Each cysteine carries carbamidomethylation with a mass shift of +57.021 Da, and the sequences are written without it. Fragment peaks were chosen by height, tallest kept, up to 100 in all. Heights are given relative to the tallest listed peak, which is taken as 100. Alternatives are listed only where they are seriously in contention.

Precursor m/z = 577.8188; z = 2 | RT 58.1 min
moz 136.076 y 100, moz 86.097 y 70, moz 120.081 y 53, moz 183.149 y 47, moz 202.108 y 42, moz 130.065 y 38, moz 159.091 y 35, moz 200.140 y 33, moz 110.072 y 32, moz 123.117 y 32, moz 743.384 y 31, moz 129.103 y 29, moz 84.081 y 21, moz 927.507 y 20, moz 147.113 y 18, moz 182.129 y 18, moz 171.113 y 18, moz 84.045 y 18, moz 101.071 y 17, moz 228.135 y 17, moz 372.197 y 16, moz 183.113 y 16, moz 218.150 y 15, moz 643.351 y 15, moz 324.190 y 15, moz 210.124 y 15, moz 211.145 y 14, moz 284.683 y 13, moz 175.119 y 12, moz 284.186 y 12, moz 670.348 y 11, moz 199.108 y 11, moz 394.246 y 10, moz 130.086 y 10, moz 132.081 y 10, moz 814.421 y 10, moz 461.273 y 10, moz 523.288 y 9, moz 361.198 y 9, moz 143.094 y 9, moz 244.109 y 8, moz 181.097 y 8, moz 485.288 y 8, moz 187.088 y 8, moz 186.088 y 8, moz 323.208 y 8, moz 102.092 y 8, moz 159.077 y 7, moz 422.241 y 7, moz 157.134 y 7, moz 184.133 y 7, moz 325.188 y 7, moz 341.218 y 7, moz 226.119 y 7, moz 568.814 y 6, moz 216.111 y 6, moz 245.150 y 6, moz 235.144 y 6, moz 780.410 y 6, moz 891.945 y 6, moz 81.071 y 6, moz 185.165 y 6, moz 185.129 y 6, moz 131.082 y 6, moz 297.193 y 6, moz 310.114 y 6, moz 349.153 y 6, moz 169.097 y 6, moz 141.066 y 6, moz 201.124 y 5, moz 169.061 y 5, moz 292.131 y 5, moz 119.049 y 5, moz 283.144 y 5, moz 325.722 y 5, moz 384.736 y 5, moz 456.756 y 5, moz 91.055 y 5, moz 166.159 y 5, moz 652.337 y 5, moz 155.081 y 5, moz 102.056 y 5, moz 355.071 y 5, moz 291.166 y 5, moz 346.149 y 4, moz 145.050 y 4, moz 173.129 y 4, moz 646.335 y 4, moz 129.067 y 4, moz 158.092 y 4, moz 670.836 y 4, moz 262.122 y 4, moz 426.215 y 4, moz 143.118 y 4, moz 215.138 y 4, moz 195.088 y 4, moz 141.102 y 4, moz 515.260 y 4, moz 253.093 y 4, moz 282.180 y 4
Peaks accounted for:
mz,ion
175.119,y1
361.198,y2
646.335,y5
743.384,y6
372.197,y6++
814.421,y7
927.507,y8
228.135,b2
341.218,b3
158.092,y1-NH3
210.124,b2-H2O
323.208,b3-H2O
324.190,b3-NH3
394.246,b4-H2O
101.071,a1
200.140,a2
568.814,p-H2O++
226.119,internal APG
282.180,internal LAP
325.188,internal APGV
84.045,E-H2O immonium
86.097,L/I immonium
102.056,E immonium
159.091,W immonium
Candidate sequences:
1) QVLAPGVEWR - 99%
Chemical formula: C53H83N15O14
Theoretical neutral mass: 1153.6244 Da
Error: -1.2 ppm
Intensity explained: 30%
Bonds covered: 6 of 9
From protein: Uncharacterized protein (Esi_0021_0023, D7FR29)
Residues: 10-19

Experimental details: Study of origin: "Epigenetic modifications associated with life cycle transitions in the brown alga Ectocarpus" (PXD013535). The sample was prepared from Ectocarpus siliculosus. Experimental condition: strain: Ec32; material: histones from isolated nuclei; extract: acid-extracted histones, SDS-PAGE gel band, protease digest. enzyme=trypsin. Run on Q Exactive HF-X, fragmented with HCD.